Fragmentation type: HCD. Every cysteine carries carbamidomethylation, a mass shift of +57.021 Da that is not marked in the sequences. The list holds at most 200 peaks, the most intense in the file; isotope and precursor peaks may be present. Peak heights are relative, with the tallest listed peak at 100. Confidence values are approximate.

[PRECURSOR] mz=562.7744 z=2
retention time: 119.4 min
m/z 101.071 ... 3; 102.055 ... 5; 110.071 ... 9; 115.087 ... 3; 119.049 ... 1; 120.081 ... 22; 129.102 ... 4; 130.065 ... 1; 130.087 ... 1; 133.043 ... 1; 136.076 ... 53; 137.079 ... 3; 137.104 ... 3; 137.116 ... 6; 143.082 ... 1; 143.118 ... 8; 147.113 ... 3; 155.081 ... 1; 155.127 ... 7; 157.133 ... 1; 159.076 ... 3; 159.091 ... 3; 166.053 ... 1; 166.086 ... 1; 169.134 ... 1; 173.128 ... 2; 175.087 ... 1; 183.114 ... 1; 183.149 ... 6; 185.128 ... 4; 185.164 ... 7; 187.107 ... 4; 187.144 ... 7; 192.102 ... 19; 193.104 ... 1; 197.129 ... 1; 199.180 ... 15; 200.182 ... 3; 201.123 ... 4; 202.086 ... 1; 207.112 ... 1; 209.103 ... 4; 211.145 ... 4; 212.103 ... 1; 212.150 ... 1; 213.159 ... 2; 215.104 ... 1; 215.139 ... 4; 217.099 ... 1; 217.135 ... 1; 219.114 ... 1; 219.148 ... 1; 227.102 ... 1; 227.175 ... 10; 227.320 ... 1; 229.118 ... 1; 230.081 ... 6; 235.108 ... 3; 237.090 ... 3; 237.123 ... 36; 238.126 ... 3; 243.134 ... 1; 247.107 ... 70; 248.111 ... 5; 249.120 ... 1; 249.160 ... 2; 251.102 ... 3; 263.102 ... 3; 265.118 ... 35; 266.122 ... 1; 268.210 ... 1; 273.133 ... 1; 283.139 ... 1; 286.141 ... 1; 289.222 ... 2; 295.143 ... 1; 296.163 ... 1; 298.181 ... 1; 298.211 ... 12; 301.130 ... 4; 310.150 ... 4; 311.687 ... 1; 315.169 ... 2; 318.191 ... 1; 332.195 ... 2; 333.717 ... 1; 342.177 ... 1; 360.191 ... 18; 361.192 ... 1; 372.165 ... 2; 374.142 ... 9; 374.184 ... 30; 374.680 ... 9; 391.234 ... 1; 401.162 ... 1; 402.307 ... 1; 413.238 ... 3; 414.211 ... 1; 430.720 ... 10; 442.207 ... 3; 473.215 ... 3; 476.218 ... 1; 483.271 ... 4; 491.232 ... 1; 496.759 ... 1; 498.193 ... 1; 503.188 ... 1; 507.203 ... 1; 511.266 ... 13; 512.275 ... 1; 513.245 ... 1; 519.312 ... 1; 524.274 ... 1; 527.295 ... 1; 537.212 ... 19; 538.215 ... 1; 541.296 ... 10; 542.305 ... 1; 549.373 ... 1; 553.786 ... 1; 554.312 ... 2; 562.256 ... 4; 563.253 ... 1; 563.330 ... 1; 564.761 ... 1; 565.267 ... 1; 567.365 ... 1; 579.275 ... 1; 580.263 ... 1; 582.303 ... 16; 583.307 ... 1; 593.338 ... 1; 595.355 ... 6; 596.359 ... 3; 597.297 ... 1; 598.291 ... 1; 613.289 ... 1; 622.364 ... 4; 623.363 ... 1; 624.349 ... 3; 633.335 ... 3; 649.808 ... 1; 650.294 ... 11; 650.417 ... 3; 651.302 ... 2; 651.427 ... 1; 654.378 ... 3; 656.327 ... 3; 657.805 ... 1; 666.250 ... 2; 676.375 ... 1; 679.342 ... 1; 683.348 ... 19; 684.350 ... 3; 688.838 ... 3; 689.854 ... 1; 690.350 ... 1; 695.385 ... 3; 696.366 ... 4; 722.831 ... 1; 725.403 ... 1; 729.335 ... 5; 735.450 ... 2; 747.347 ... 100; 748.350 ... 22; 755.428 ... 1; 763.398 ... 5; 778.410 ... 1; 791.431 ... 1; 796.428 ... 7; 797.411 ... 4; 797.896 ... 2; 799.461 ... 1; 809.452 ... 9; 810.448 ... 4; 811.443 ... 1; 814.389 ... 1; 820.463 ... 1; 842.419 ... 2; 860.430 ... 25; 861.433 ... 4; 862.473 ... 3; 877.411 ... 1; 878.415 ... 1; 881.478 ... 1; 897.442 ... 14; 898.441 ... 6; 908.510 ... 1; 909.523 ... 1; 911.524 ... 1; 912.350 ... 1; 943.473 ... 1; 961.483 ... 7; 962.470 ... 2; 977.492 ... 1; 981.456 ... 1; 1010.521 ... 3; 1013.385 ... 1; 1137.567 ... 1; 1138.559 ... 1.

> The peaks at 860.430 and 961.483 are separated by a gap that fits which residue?
The step is 101.053; threonine (T) has residue mass 101.048 and matches it.

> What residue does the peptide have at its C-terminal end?
M, that is, methionine.

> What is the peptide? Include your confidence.
  YTLPLYHAM(ox) | 99%

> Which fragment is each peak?
102.055 (y1-CH4SO) | 110.071 (Imm-H) | 136.076 (Imm-Y) | 137.079 (Imm-Y M+1) | 166.053 (y1) | 183.149 (LP-CO internal) | 187.144 (TL-CO internal) | 197.129 (TL-H2O internal) | 209.103 (HA internal) | 211.145 (LP internal) | 212.150 (LP internal M+1) | 215.139 (TL internal) | 237.090 (y2) | 237.123 (a2) | 238.126 (a2 M+1) | 247.107 (b2-H2O) | 248.111 (b2-H2O M+1) | 265.118 (b2) | 266.122 (b2 M+1) | 273.133 (YH-CO internal) | 301.130 (YH internal) | 310.150 (y3-CH4SO) | 360.191 (b3-H2O) | 361.192 (b3-H2O M+1) | 372.165 (YHA internal) | 414.211 (LYH internal) | 430.720 (y7++) | 473.215 (y4-CH4SO) | 511.266 (PLYH internal) | 537.212 (y4) | 538.215 (y4 M+1) | 582.303 (PLYHA internal) | 583.307 (PLYHA internal M+1) | 650.294 (y5) | 651.302 (y5 M+1) | 683.348 (y6-CH4SO) | 684.350 (y6-CH4SO M+1) | 747.347 (y6) | 748.350 (y6 M+1) | 860.430 (y7) | 861.433 (y7 M+1) | 943.473 (y8-H2O) | 961.483 (y8)

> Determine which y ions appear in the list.
y1, y2, y4, y5, y6, y7 and y8.

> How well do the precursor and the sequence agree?
Using the theoretical m/z of 562.7759, one obtains an error of -2.6 ppm.

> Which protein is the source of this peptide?
Aminopeptidase B (RNPEP, Q9H4A4), residues 603 to 611.